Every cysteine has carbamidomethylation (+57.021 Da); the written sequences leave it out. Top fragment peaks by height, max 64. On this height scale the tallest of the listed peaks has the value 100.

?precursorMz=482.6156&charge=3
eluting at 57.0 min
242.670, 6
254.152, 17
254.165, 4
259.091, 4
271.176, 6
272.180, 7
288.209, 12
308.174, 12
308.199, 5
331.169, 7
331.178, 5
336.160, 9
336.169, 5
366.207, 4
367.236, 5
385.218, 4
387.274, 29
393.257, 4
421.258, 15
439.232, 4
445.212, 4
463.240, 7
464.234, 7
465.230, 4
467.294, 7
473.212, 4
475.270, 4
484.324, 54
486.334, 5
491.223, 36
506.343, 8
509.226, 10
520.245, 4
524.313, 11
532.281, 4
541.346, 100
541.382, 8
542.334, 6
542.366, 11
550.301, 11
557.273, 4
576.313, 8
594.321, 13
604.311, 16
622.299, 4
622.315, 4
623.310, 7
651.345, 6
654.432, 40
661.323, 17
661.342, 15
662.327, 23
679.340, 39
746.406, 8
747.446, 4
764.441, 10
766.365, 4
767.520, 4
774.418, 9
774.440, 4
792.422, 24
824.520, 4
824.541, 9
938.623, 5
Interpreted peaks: [(387.274, "y3"), (484.324, "y4"), (242.670, "y4 2+"), (541.346, "y5"), (271.176, "y5 2+"), (654.432, "y6"), (767.520, "y7"), (824.541, "y8"), (259.091, "b2"), (509.226, "b4"), (622.315, "b5"), (679.340, "b6"), (792.422, "b7"), (467.294, "y4-NH3"), (524.313, "y5-NH3"), (491.223, "b4-H2O"), (604.311, "b5-H2O"), (661.323, "b6-H2O"), (331.169, "b6-H2O 2+"), (774.418, "b7-H2O"), (594.321, "a5"), (651.345, "a6"), (254.152, "int(GPV)"), (308.174, "int(HLG)"), (367.236, "int(LGPV)"), (421.258, "int(LHLG)")]
Candidate peptides:
* EELHLGILGPVIR (prob. 0.99)
PTMs: none; Chemical formula: C66H112N18O18; Calculated monoisotopic mass: 1444.8402 Da

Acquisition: Protease used: trypsin. The peptides were measured on timsTOF Pro.